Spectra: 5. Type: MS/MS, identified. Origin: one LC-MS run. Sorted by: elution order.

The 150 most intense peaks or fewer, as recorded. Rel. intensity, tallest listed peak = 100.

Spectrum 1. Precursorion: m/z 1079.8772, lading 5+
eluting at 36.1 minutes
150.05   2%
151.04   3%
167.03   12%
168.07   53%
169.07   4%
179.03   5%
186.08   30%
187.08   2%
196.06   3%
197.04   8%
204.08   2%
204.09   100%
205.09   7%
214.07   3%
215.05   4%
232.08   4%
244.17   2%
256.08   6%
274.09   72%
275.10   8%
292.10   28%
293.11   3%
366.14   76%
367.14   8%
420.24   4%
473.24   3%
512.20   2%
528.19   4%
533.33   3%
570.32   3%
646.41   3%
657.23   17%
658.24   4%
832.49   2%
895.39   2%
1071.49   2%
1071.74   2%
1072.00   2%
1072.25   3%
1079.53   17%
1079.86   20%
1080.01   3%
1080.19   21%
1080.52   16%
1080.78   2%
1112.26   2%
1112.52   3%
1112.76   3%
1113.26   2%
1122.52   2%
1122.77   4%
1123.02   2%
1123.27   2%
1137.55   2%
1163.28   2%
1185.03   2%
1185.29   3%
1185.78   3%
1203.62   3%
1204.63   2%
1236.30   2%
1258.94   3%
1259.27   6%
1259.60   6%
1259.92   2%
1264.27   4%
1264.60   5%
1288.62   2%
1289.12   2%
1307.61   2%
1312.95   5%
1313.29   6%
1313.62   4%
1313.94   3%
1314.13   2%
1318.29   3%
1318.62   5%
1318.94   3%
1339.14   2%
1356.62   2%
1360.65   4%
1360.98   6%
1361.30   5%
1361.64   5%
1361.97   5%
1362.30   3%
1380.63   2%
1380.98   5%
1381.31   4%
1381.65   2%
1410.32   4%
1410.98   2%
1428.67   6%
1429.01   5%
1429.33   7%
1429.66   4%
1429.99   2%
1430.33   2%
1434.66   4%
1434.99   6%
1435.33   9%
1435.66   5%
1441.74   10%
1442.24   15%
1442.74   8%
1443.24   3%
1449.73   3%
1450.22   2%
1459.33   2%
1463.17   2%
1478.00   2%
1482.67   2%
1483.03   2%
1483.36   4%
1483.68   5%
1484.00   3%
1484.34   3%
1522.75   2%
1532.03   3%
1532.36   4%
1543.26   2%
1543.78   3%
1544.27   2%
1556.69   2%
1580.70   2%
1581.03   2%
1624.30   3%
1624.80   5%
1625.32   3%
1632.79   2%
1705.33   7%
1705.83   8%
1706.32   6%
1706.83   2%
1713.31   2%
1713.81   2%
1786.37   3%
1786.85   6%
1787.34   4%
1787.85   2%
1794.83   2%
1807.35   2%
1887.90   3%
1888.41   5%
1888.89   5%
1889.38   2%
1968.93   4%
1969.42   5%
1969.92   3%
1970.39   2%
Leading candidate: MVSHHN[Glycan:HexNAc5Hex6Fuc1NeuAc2]LTTGATLINEQWLLTTAK
Posterior probability: 0.90
Mods: an N-glycan of composition HexNAc5Hex6Fuc1NeuAc2 on N6
Neutral mass: 5394.350 Da
Assigned peaks: ox HexNAc-2H2O at 168.07 | ox HexNAc-2H2O iso1 at 169.07 | ox HexNAc-H2O at 186.08 | ox HexNAc-H2O iso1 at 187.08 | ox HexNAc at 204.09 | ox HexNAc iso1 at 205.09 | ox NeuAc-H2O at 274.09 | ox NeuAc-H2O iso1 at 275.10 | ox NeuAc at 292.10 | ox NeuAc iso1 at 293.11 | ox HexHexNAc at 366.14 | ox HexHexNAc iso1 at 367.14 | y4 at 420.24 | ox HexHexNAcFuc at 512.20 | ox Hex2HexNAc at 528.19 | y5 at 533.33 | y6 at 646.41 | ox HexHexNAcNeuAc at 657.23 | ox HexHexNAcNeuAc iso1 at 658.24 | y7 at 832.49 | y10 at 1203.62 | y10 iso1 at 1204.63 | Y1²⁺ at 1441.74 | Y1²⁺ iso1 at 1442.24 | Y1²⁺ iso2 at 1442.74 | Y1²⁺ iso3 at 1443.24 | Y2²⁺ at 1543.26 | Y3²⁺ at 1624.30 | Y3²⁺ iso1 at 1624.80 | Y3²⁺ iso2 at 1625.32 | Y4²⁺ at 1705.33 | Y4²⁺ iso1 at 1705.83 | Y4²⁺ iso2 at 1706.32 | Y4²⁺ iso3 at 1706.83 | Y5²⁺ at 1786.37 | Y5²⁺ iso1 at 1786.85 | Y5²⁺ iso2 at 1787.34 | Y5²⁺ iso3 at 1787.85

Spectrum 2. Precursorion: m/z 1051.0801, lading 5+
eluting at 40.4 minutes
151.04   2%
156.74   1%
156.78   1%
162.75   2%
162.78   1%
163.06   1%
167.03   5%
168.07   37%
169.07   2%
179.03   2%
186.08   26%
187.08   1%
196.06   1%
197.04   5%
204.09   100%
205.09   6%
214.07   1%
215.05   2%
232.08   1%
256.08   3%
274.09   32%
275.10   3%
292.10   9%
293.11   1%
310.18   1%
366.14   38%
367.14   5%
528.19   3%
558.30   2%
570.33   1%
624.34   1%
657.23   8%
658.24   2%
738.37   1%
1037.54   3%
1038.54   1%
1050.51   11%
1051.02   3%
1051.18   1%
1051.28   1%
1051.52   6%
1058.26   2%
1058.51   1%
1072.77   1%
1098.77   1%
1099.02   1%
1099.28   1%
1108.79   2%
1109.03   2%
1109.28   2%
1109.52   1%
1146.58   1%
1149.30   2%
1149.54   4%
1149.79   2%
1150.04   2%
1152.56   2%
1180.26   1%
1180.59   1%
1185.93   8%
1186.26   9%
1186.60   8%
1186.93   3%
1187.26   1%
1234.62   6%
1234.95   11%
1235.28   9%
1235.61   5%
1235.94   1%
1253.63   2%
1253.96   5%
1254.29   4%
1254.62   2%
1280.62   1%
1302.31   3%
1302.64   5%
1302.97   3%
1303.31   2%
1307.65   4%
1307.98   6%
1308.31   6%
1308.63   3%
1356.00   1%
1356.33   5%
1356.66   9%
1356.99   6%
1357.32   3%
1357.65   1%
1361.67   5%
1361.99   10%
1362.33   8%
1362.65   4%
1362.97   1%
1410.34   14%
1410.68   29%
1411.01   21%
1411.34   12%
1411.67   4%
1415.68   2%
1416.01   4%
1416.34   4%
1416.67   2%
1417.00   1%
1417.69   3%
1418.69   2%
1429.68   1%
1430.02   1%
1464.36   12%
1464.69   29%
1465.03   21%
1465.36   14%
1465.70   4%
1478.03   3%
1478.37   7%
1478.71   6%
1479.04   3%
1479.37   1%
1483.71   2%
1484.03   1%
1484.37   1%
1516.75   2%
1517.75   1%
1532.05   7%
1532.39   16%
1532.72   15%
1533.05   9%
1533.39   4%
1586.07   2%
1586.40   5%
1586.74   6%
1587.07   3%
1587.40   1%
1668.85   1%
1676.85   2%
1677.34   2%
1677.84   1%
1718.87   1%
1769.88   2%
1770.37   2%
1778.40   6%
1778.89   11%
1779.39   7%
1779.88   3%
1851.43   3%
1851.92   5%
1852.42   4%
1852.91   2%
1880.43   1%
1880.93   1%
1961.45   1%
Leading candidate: EEQFN[Glycan:HexNAc4Hex4Fuc1NeuAc1]STFRVVSVLTVVHQDWLNGKEYK with an M+1 precursor
Posterior probability: 0.90
Mods: an N-glycan of composition HexNAc4Hex4Fuc1NeuAc1 on N5
Neutral mass: 5250.364 Da (M+1 peak)
Assigned peaks: ox HexNAc-2H2O at 168.07 | ox HexNAc-2H2O iso1 at 169.07 | ox HexNAc-H2O at 186.08 | ox HexNAc-H2O iso1 at 187.08 | ox HexNAc at 204.09 | ox HexNAc iso1 at 205.09 | ox NeuAc-H2O at 274.09 | ox NeuAc-H2O iso1 at 275.10 | ox NeuAc at 292.10 | ox NeuAc iso1 at 293.11 | y2 at 310.18 | ox HexHexNAc at 366.14 | ox HexHexNAc iso1 at 367.14 | ox Hex2HexNAc at 528.19 | y5 at 624.34 | ox HexHexNAcNeuAc at 657.23 | ox HexHexNAcNeuAc iso1 at 658.24 | y6 at 738.37 | y8 at 1037.54 | y8 iso1 at 1038.54 | y9 at 1152.56 | Y1³⁺ at 1185.93 | Y1³⁺ iso1 at 1186.26 | Y1³⁺ iso2 at 1186.60 | Y1³⁺ iso3 at 1186.93 | Y1+Fuc³⁺ at 1234.62 | Y1+Fuc³⁺ iso1 at 1234.95 | Y1+Fuc³⁺ iso2 at 1235.28 | Y1+Fuc³⁺ iso3 at 1235.61 | Y2³⁺ at 1253.63 | Y2³⁺ iso1 at 1253.96 | Y2³⁺ iso2 at 1254.29 | Y2³⁺ iso3 at 1254.62 | y10 at 1280.62 | Y2+Fuc³⁺ at 1302.31 | Y2+Fuc³⁺ iso1 at 1302.64 | Y2+Fuc³⁺ iso2 at 1302.97 | Y2+Fuc³⁺ iso3 at 1303.31 | Y3³⁺ at 1307.65 | Y3³⁺ iso1 at 1307.98 | Y3³⁺ iso2 at 1308.31 | Y3³⁺ iso3 at 1308.63 | Y4³⁺ at 1361.67 | Y4³⁺ iso1 at 1361.99 | Y4³⁺ iso2 at 1362.33 | Y4³⁺ iso3 at 1362.65 | Y5³⁺ at 1415.68 | Y5³⁺ iso1 at 1416.01 | Y5³⁺ iso2 at 1416.34 | Y5³⁺ iso3 at 1416.67 | y11 at 1417.69 | y11 iso1 at 1418.69 | y12 at 1516.75 | y12 iso1 at 1517.75 | Y0²⁺ at 1676.85 | Y0²⁺ iso1 at 1677.34 | Y0²⁺ iso2 at 1677.84 | Y1²⁺ at 1778.40 | Y1²⁺ iso1 at 1778.89 | Y1²⁺ iso2 at 1779.39 | Y1²⁺ iso3 at 1779.88 | Y1+Fuc²⁺ at 1851.43 | Y1+Fuc²⁺ iso1 at 1851.92 | Y1+Fuc²⁺ iso2 at 1852.42 | Y1+Fuc²⁺ iso3 at 1852.91

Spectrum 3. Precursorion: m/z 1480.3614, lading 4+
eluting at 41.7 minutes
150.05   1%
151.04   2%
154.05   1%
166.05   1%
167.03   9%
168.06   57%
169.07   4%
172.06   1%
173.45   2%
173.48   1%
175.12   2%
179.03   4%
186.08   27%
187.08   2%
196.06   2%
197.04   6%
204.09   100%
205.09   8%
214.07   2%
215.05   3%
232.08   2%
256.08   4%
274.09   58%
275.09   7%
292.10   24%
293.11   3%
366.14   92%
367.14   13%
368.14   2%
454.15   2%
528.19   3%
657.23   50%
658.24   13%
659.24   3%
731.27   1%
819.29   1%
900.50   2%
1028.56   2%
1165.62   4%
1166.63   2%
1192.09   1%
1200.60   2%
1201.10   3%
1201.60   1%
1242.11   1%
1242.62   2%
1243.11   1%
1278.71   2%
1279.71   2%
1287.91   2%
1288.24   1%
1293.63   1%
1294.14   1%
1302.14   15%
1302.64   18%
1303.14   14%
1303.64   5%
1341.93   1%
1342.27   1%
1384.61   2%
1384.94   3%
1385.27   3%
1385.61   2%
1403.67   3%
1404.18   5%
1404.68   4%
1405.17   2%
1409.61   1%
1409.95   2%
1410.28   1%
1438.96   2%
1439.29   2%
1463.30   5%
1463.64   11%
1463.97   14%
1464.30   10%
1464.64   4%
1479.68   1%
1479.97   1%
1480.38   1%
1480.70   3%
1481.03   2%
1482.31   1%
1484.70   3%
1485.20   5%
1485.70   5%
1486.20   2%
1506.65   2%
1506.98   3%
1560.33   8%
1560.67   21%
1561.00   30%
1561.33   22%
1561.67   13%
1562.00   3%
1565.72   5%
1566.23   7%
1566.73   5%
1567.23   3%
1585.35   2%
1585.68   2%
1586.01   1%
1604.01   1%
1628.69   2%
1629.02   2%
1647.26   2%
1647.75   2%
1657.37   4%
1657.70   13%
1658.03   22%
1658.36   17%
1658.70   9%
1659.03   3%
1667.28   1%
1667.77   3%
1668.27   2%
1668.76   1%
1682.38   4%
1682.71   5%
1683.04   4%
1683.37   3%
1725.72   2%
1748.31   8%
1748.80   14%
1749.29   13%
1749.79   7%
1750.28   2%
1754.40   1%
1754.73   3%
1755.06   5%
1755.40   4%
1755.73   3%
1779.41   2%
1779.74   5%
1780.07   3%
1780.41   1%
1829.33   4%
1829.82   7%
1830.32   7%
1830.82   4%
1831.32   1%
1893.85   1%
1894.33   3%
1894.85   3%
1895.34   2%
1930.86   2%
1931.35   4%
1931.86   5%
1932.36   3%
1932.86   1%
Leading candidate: FN[Glycan:HexNAc6Hex7NeuAc4]LTETSEAEIHQSFQHLLR with an M+1 precursor
Posterior probability: 0.90
Mods: an N-glycan of composition HexNAc6Hex7NeuAc4 on N2
Neutral mass: 5917.416 Da (M+1 peak)
Assigned peaks: ox HexNAc-2H2O at 168.06 | ox HexNAc-2H2O iso1 at 169.07 | y1 at 175.12 | ox HexNAc-H2O at 186.08 | ox HexNAc-H2O iso1 at 187.08 | ox HexNAc at 204.09 | ox HexNAc iso1 at 205.09 | ox NeuAc-H2O at 274.09 | ox NeuAc-H2O iso1 at 275.09 | ox NeuAc at 292.10 | ox NeuAc iso1 at 293.11 | ox HexHexNAc at 366.14 | ox HexHexNAc iso1 at 367.14 | ox HexHexNAc iso2 at 368.14 | ox Hex2HexNAc at 528.19 | ox HexHexNAcNeuAc at 657.23 | ox HexHexNAcNeuAc iso1 at 658.24 | ox HexHexNAcNeuAc iso2 at 659.24 | y7 at 900.50 | y8 at 1028.56 | y9 at 1165.62 | y9 iso1 at 1166.63 | Y0²⁺ at 1200.60 | Y0²⁺ iso1 at 1201.10 | Y0²⁺ iso2 at 1201.60 | y10 at 1278.71 | y10 iso1 at 1279.71 | Y1²⁺ at 1302.14 | Y1²⁺ iso1 at 1302.64 | Y1²⁺ iso2 at 1303.14 | Y1²⁺ iso3 at 1303.64 | Y2²⁺ at 1403.67 | Y2²⁺ iso1 at 1404.18 | Y2²⁺ iso2 at 1404.68 | Y2²⁺ iso3 at 1405.17 | Y3²⁺ at 1484.70 | Y3²⁺ iso1 at 1485.20 | Y3²⁺ iso2 at 1485.70 | Y3²⁺ iso3 at 1486.20 | Y4²⁺ at 1565.72 | Y4²⁺ iso1 at 1566.23 | Y4²⁺ iso2 at 1566.73 | Y4²⁺ iso3 at 1567.23

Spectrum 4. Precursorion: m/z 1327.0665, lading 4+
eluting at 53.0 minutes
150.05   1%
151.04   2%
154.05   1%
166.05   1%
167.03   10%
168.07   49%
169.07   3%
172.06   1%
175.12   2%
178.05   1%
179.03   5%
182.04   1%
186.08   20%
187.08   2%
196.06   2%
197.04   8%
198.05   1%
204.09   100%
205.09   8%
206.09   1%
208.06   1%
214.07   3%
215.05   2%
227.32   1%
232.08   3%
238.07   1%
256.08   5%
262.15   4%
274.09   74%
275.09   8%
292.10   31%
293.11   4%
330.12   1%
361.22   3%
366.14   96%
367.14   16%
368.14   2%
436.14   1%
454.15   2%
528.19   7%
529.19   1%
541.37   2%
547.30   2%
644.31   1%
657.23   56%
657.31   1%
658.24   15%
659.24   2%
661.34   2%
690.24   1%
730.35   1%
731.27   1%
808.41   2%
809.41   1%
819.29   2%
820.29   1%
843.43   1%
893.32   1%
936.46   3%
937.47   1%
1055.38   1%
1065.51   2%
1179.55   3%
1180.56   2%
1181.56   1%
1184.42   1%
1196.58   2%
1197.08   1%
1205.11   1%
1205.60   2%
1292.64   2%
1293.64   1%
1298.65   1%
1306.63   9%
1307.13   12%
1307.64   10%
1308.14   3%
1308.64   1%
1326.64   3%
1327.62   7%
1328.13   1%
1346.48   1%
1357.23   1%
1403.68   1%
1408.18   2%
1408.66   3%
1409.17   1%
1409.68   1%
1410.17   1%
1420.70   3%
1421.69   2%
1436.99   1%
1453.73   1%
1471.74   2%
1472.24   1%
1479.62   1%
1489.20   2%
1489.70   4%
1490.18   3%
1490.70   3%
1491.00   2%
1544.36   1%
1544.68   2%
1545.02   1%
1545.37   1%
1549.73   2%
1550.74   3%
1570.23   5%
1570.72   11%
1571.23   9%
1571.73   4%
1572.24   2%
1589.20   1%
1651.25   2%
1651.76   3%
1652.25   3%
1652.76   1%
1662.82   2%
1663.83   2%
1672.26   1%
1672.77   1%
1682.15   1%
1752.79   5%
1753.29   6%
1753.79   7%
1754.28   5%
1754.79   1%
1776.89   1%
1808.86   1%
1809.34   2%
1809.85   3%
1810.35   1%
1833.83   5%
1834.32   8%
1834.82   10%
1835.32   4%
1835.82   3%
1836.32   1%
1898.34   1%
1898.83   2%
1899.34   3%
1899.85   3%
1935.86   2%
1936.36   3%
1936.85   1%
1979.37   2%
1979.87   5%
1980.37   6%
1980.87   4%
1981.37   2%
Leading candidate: MLNTSSLLEQLNEQFNWVSR plus an N-glycan near 2895 Da; its composition is open, taking the precursor as the M+1 isotope peak
Posterior probability: 0.90
Neutral mass: 5304.237 Da
Assigned peaks: ox HexNAc-2H2O at 168.07 | ox HexNAc-2H2O iso1 at 169.07 | y1 at 175.12 | ox HexNAc-H2O at 186.08 | ox HexNAc-H2O iso1 at 187.08 | ox HexNAc at 204.09 | ox HexNAc iso1 at 205.09 | ox HexNAc iso2 at 206.09 | y2 at 262.15 | ox NeuAc-H2O at 274.09 | ox NeuAc-H2O iso1 at 275.09 | ox NeuAc at 292.10 | ox NeuAc iso1 at 293.11 | y3 at 361.22 | ox HexHexNAc at 366.14 | ox HexHexNAc iso1 at 367.14 | ox HexHexNAc iso2 at 368.14 | ox Hex2HexNAc at 528.19 | ox Hex2HexNAc iso1 at 529.19 | y4 at 547.30 | y5-NH3 at 644.31 | ox HexHexNAcNeuAc at 657.23 | ox HexHexNAcNeuAc iso1 at 658.24 | ox HexHexNAcNeuAc iso2 at 659.24 | y5 at 661.34 | y6 at 808.41 | y6 iso1 at 809.41 | b8-NH3 at 843.43 | y7 at 936.46 | y7 iso1 at 937.47 | y8 at 1065.51 | y9 at 1179.55 | y9 iso1 at 1180.56 | y9 iso2 at 1181.56 | y10 at 1292.64 | y10 iso1 at 1293.64 | Y1²⁺ at 1306.63 | Y1²⁺ iso1 at 1307.13 | Y1²⁺ iso2 at 1307.64 | Y1²⁺ iso3 at 1308.14 | Y2²⁺ at 1408.18 | y11 at 1420.70 | Y3²⁺ at 1489.20 | Y3²⁺ iso1 at 1489.70 | y12 at 1549.73 | y12 iso1 at 1550.74 | Y4²⁺ at 1570.23 | Y4²⁺ iso1 at 1570.72 | Y4²⁺ iso2 at 1571.23 | Y4²⁺ iso3 at 1571.73 | Y5²⁺ at 1651.25 | Y5²⁺ iso1 at 1651.76 | Y5²⁺ iso2 at 1652.25 | Y5²⁺ iso3 at 1652.76 | y13 at 1662.82 | y13 iso1 at 1663.83

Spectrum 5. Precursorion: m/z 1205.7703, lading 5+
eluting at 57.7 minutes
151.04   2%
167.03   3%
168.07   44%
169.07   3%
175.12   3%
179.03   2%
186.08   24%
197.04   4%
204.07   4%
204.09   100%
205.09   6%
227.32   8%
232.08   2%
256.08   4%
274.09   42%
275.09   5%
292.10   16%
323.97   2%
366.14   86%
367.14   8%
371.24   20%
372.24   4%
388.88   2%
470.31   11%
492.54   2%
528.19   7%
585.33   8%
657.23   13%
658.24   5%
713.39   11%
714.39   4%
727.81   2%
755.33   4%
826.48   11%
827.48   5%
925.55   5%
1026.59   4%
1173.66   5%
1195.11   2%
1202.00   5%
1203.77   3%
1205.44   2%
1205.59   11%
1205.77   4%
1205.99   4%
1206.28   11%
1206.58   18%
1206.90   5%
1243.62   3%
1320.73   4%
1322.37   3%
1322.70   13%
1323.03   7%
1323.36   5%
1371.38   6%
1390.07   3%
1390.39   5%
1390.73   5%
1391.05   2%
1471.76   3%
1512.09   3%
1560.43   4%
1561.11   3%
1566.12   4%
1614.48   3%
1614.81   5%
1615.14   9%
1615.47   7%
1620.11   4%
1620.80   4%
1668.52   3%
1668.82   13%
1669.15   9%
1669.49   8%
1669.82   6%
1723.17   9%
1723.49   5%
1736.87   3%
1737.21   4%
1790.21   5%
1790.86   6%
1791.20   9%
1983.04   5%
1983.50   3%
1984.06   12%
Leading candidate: TEVSSNHVLIYLDKVSNQTLSLFFTVLQDVPVR carrying about 2263 Da of N-glycan of unsettled composition
Posterior probability: 0.90
Neutral mass: 6023.815 Da
Assigned peaks: ox HexNAc-2H2O at 168.07 | ox HexNAc-2H2O iso1 at 169.07 | y1 at 175.12 | ox HexNAc-H2O at 186.08 | ox HexNAc at 204.09 | ox HexNAc iso1 at 205.09 | ox NeuAc-H2O at 274.09 | ox NeuAc-H2O iso1 at 275.09 | ox NeuAc at 292.10 | ox HexHexNAc at 366.14 | ox HexHexNAc iso1 at 367.14 | y3 at 371.24 | y3 iso1 at 372.24 | y4 at 470.31 | ox Hex2HexNAc at 528.19 | y5 at 585.33 | ox HexHexNAcNeuAc at 657.23 | ox HexHexNAcNeuAc iso1 at 658.24 | y6 at 713.39 | y6 iso1 at 714.39 | b7 at 755.33 | y7 at 826.48 | y7 iso1 at 827.48 | y8 at 925.55 | y9 at 1026.59 | y10 at 1173.66 | p⁵⁺ at 1205.77 | b11 at 1243.62 | y11 at 1320.73 | Y1³⁺ at 1322.37 | Y1³⁺ iso1 at 1322.70 | Y1³⁺ iso2 at 1323.03 | Y1³⁺ iso3 at 1323.36 | Y2³⁺ at 1390.07 | Y1²⁺ at 1983.04

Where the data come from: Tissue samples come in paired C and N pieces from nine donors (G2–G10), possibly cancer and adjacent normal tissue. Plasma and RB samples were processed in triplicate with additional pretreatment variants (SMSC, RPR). Sample conditions: material: plasma. Digestion: trypsin. The experiment used HCD for fragmentation.